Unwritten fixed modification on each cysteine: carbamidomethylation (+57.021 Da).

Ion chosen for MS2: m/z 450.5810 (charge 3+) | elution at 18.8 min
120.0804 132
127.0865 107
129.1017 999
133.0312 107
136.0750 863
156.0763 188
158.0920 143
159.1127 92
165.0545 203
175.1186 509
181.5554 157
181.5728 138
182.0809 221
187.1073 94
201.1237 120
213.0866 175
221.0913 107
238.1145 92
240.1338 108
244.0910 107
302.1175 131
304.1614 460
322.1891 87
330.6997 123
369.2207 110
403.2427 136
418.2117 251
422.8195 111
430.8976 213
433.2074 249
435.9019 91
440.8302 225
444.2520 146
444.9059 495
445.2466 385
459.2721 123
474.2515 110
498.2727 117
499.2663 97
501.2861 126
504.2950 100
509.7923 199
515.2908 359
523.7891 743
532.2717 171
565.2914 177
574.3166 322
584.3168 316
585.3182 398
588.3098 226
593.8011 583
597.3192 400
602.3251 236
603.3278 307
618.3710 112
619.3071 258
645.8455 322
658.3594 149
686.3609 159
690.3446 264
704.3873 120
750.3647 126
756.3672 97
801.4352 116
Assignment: RFVTRASVEER
Estimated probability: 0.99
PTMs: none; Formula: C57H96N20O18; Share of listed intensity explained: 33%; Termini: one end was not made by the enzyme; Order not fixed by the main ion series: F2-V3
Labelled peaks:
120.0804 132 F immonium
127.0865 107 ?
129.1017 999 ?
133.0312 107 ?
136.0750 863 ?
156.0763 188 ?
158.0920 143 y1-NH3
159.1127 92 ?
165.0545 203 ?
175.1186 509 y1
181.5554 157 ?
181.5728 138 ?
182.0809 221 ?
187.1073 94 ?
201.1237 120 ?
213.0866 175 ?
221.0913 107 ?
238.1145 92 ?
240.1338 108 ?
244.0910 107 ?
302.1175 131 ?
304.1614 460 y2
322.1891 87 b5-NH3^2
330.6997 123 b5^2
369.2207 110 ?
403.2427 136 b3
418.2117 251 ?
422.8195 111 ?
430.8976 213 ?
433.2074 249 y3
435.9019 91 ?
440.8302 225 ?
444.2520 146 ?
444.9059 495 p-NH3^3
445.2466 385 ?
459.2721 123 b8^2
474.2515 110 y8^2
498.2727 117 ?
499.2663 97 ?
501.2861 126 ?
504.2950 100 b4
509.7923 199 ?
515.2908 359 ?
523.7891 743 b9^2
532.2717 171 y4
565.2914 177 ?
574.3166 322 ?
584.3168 316 ?
585.3182 398 ?
588.3098 226 b10^2
593.8011 583 ?
597.3192 400 y10^2
602.3251 236 ?
603.3278 307 ?
618.3710 112 ?
619.3071 258 y5
645.8455 322 ?
658.3594 149 ?
686.3609 159 ?
690.3446 264 y6
704.3873 120 ?
750.3647 126 ?
756.3672 97 ?
801.4352 116 b7-NH3

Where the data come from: This one is from Homo sapiens. Proteins were cut into peptides with chymotrypsin. Mass spectrometer: Orbitrap Eclipse. Fragmentation method: HCD.